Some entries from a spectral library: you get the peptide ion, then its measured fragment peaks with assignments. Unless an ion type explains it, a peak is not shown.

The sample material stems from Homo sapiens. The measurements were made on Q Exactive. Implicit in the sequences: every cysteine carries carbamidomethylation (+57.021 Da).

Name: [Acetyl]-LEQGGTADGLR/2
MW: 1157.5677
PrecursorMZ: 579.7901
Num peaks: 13
84.045 25 imm E-H2O
86.097 71 imm L/I
101.072 26 imm Q
102.056 4 imm E
158.093 16 y1-NH3
175.120 28 y1
271.178 3 y2-NH3
288.204 4 y2
345.226 100 y3
443.227 10 y4-NH3
460.253 80 y4
570.787 47 prec-H2O++
796.357 12 b8-H2O
P(correct): 99%

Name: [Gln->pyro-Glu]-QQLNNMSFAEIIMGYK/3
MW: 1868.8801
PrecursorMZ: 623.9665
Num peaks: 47
129.103 14 y1-H2O
130.087 13 y1-NH3
136.076 22 imm Y
147.113 29 y1
173.092 5 internal AE-CO
191.119 4 internal FA-CO
199.180 8 internal II-CO
201.086 17 internal AE
212.103 22 a2
215.139 12 internal EI-CO
217.138 7 internal IM-CO
219.113 7 internal FA
227.176 7 internal II
228.135 17 internal LN
229.093 21 internal NN
240.098 58 b2
243.134 8 internal EI
245.131 8 internal IM
246.090 8 internal NM
302.154 15 internal IMG
310.177 22 y2
314.171 11 internal AEI
325.187 13 a3
342.177 14 internal LNN
348.153 4 internal FAE
352.133 4 internal MGY
353.183 24 b3
356.218 4 internal EII
360.134 9 internal NNM
367.198 73 y3
435.188 8 internal SFAE
467.228 12 b4
498.239 100 y4
564.242 38 b5-NH3
581.270 64 b5
611.325 84 y5
695.281 14 b6-NH3
712.309 62 b6
724.408 61 y6
781.333 9 b7-H2O
782.310 15 b7-NH3
799.350 4 b7
835.444 8 y7-H2O
853.452 48 y7
924.485 43 y8
1071.561 23 y9
1158.580 21 y10
P(correct): 99%